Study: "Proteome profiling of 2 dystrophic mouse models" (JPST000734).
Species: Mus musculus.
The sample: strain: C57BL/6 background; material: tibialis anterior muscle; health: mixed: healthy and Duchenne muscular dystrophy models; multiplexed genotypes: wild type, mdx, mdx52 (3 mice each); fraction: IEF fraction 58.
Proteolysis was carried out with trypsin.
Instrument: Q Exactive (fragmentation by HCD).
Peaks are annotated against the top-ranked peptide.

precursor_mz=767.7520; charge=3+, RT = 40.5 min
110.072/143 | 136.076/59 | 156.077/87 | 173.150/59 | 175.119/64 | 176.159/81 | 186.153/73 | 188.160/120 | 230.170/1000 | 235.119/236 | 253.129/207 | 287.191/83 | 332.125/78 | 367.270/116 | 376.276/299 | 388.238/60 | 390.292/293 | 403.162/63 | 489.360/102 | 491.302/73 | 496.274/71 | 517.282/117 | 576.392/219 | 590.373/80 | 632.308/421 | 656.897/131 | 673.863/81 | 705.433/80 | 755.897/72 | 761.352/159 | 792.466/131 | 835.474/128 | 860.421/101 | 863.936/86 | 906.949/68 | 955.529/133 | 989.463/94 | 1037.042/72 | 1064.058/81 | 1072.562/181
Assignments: -
Hits: no reliable match